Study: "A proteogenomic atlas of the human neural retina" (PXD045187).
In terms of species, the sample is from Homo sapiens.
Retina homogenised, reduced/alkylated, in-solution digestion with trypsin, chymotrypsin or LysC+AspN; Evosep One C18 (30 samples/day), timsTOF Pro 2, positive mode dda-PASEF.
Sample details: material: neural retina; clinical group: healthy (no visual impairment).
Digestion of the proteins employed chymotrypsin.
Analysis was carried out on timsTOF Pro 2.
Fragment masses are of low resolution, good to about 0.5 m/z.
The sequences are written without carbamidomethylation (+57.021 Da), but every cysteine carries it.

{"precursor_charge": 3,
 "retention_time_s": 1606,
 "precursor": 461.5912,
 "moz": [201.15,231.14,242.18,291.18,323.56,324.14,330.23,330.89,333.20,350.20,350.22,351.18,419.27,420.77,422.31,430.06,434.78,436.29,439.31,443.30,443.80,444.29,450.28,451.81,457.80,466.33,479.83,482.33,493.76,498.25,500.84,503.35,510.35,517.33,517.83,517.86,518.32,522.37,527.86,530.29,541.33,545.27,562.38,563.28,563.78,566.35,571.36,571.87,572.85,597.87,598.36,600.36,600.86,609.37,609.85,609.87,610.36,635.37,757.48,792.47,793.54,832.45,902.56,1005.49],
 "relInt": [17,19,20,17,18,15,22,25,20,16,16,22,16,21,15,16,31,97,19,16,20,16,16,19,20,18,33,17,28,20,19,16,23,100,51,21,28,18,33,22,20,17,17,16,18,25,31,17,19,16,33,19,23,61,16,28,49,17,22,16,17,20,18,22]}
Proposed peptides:
#1 KGHLPKLQMPSF (99%)
Error: -1.6 ppm; Matched intensity: 21%; Bond coverage: 3 of 11; Precursor neutral mass: 1381.752 Da; Residues the ladder does not order: K1-L4, P5-Q8, P10-F12
Explained peaks:
y_3	350.20
b_4	436.29
b_8	902.56
b_8^2	451.81
b_9^2	517.33
b_4-NH3 or y_11^3	419.27
y_5 or b_11^2	609.37